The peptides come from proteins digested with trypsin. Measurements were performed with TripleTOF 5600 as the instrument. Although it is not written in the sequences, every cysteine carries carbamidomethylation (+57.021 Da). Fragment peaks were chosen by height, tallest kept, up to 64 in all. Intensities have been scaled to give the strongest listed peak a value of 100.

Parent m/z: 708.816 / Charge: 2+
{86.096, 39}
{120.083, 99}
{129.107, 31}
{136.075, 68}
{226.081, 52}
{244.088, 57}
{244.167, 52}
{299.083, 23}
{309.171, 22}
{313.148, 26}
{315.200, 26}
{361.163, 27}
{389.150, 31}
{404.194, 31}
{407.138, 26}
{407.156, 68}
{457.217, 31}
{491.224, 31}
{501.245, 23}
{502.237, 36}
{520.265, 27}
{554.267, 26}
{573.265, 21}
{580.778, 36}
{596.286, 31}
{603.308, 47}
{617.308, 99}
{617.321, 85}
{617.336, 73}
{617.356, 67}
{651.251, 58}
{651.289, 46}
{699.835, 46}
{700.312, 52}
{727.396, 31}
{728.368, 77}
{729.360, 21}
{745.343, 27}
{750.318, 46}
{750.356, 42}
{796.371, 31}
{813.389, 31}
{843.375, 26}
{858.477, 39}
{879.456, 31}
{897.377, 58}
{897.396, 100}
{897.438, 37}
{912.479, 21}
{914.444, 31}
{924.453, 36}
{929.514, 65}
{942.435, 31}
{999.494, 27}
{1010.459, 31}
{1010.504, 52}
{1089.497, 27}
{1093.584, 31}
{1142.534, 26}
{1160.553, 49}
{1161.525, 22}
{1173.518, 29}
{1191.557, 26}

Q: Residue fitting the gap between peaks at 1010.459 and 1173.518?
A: The two peaks differ by 163.059; this matches tyrosine (Y), residue mass 163.063.

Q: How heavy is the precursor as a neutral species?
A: 1415.617 Da, found by subtracting 1.00728 from the m/z and multiplying the difference by 2.

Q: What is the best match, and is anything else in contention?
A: ENYLFVCSCPK
Confidence in the match: 99%

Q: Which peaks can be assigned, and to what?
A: 86.096 -> immonium L/I, 120.083 -> immonium F, 136.075 -> immonium Y, 226.081 -> b2-H2O, 244.088 -> b2, 244.167 -> y2, 389.150 -> b3-H2O, 404.194 -> y3, 407.156 -> b3, 491.224 -> y4, 502.237 -> b4-H2O, 651.251 -> y5, 700.312 -> p-NH3 2+, 750.318 -> y6, 897.396 -> y7, 1010.459 -> y8, 1173.518 -> y9

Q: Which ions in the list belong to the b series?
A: b2 and b3.

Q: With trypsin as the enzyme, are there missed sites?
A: Count: 0.

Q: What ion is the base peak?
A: The signal at m/z 897.396 corresponds to y7, namely the last 7 residues (FVCSCPK), charge 1+.